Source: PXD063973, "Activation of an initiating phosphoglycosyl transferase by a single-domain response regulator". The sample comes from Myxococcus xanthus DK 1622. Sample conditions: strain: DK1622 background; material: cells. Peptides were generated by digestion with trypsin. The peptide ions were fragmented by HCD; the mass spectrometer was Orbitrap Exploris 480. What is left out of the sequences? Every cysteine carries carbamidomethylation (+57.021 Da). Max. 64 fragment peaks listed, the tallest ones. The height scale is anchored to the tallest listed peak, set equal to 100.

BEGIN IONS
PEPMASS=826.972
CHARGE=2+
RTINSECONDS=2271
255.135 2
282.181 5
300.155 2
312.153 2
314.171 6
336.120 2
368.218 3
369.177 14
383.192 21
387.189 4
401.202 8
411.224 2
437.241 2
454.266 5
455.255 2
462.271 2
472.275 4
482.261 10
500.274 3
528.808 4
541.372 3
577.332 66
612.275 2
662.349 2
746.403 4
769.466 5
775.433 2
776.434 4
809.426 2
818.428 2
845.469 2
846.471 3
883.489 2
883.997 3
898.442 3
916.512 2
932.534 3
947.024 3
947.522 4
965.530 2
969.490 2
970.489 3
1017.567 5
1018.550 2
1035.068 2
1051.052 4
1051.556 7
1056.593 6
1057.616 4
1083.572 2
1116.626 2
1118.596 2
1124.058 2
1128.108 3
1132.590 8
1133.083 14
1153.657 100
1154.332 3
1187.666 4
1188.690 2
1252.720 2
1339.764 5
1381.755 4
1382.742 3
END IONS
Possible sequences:
1) AELSVPPLALAESLSR (prob. 90%)
PTMs: none; Molecular formula: C73H125N19O24; Share of listed intensity explained: 61%; Backbone bonds with an ion: 8 of 15; Protein match: dTDP-4-dehydrorhamnose reductase (MXAN_4612, Q1D3J3); Position in protein: 274-289; Precursor neutral mass: 1651.929 Da; Residues whose order the peaks leave open: A1-L3, P7-L8, A11-E12, S13-R16
Interpreted peaks: 282.181 -> int(PLA); 314.171 -> b3+; 383.192 -> b4-H2O+; 401.202 -> b4+; 462.271 -> y4+; 472.275 -> a5+; 482.261 -> b5-H2O+; 500.274 -> b5+; 528.808 -> y10++; 577.332 -> y11++; 662.349 -> y6+; 775.433 -> y7+; 846.471 -> y8+; 1056.593 -> y10+; 1153.657 -> y11+; 1252.720 -> y12+; 1339.764 -> y13+
Likely also present: TLYGDYLTAVGHAVTAVGTLQEAK [z=3] - 746.403 -> y7+; 845.469 -> y8+; 916.512 -> y9+; 1017.567 -> y10+; 1116.626 -> y11+; 1187.666 -> y12+; 1381.755 -> y14+